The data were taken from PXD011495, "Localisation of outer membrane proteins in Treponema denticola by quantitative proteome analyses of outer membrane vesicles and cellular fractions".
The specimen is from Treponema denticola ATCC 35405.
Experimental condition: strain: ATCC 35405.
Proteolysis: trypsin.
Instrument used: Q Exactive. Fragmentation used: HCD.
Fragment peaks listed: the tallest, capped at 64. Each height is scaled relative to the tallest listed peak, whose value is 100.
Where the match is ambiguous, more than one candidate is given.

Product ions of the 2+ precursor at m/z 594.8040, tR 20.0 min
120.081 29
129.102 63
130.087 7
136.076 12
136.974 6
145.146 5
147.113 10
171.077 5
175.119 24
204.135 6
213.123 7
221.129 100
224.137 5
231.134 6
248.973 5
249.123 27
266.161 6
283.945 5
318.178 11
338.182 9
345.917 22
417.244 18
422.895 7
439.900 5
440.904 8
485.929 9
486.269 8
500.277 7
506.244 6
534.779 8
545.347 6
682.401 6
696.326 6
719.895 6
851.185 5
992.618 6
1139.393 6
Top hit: TFEEHKVNGK
Est. probability: 0.99
Also possible: none
Modified residues: none; Theoretical neutral mass: 1187.5935 Da; Bonds covered: 7 of 9; Protein: methylaspartate ammonia-lyase (TDE_2235, Q73KI3); Organism: Treponema denticola; Residues the ladder does not order: T1-F2
Fragment annotation:
  147.113 y1
  204.135 y2
  318.178 y3
  417.244 y4
  545.347 y5
  682.401 y6
  249.123 b2
  129.102 y1-H2O
  130.087 y1-NH3
  221.129 a2
  266.161 int. HK
  120.081 imm F